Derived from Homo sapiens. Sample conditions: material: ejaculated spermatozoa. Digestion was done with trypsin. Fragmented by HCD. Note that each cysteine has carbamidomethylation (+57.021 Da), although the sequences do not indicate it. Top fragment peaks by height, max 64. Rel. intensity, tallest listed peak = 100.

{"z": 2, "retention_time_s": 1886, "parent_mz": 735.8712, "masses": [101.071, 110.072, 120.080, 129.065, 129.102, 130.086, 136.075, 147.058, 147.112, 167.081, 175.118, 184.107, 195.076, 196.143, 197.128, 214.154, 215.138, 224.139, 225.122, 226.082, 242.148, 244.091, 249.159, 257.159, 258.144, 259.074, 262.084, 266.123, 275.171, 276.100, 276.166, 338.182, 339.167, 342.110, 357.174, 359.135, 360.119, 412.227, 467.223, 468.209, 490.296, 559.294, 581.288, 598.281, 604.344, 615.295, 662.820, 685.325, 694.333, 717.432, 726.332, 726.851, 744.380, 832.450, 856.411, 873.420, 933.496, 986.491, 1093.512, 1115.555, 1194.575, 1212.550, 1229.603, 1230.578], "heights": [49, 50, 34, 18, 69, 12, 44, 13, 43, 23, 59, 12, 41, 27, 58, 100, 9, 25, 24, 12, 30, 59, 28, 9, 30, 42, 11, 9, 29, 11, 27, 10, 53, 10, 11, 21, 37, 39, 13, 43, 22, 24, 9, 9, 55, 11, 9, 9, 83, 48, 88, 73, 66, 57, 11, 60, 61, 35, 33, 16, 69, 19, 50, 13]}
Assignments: 214.154: a2 | 726.851: p-H2O^2 | 129.102: y1-H2O | 744.380: y6 | 873.420: y7 | 244.091: int NE | 339.167: b3-NH3 | 110.072: Imm-H | 1229.603: y10 | 101.071: a1 | 147.112: y1 | 468.209: b4-NH3 | 412.227: y3 | 986.491: y8 | 120.080: Imm-F | 258.144: y2-NH3 | 242.148: b2 | 275.171: y2 | 224.139: b2-H2O | 559.294: y4 | 225.122: b2-NH3 | 1212.550: y10-NH3 | 1115.555: y9 | 467.223: b4-H2O | 226.082: int NE-H2O | 130.086: y1-NH3 | 856.411: y7-NH3 | 357.174: int INE | 615.295: y10^2 | 338.182: b3-H2O | 266.123: int HQ | 581.288: b5-NH3 | 257.159: y2-H2O | 662.820: b11^2
Best hit: QINELEGQFHQK
Confidence: very high, 99%
Next best: nothing close
Matched intensity: 52%
Cleavages seen: 9 of 11
From protein: Basal body-orientation factor 1 (BBOF1, Q8ND07)
Protein positions: 124-135
Protein's organism: Homo sapiens
Neutral mass: 1469.728 Da